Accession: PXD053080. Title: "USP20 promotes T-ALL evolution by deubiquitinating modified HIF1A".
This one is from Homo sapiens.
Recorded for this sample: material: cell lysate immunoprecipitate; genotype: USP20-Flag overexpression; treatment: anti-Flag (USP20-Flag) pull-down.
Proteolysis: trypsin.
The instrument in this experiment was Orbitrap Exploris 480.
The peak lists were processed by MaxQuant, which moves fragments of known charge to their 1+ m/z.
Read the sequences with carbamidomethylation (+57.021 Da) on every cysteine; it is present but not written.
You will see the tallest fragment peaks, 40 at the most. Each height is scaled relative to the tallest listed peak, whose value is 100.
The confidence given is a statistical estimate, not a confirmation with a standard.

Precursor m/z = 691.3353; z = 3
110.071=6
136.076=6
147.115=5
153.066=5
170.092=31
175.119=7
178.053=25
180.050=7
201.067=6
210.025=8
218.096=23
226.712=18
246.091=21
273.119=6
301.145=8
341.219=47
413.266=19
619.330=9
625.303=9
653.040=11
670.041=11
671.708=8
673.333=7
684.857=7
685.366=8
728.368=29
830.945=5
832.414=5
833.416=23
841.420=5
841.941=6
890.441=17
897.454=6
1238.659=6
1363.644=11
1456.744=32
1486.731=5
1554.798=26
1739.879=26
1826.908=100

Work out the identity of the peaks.
- 147.12: y1 +K
- 341.22: y3 +PP
- 619.33: y11²⁺
- 684.86: y12²⁺ +M
- 728.37: y13²⁺ +S
- 1554.80: y14 +V
- 841.94: y15²⁺ +Q
- 1739.88: y16 +G
- 1826.91: y17 +S
- 246.09: b2 +NM
- 833.42: y15-NH3²⁺
- 218.10: a2
- 273.12: int. SGQ
- 110.07: H immonium

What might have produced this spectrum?
NMSGQVSMGPAFIHHHPPK
Probability correct: 99%

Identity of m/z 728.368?
The signal at m/z 728.368 is annotated y13²⁺: the last 13 residues (SMGPAFIHHHPPK), charge 2+.

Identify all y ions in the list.
y1, y3, y11, y12, y13, y14, y15, y16 and y17.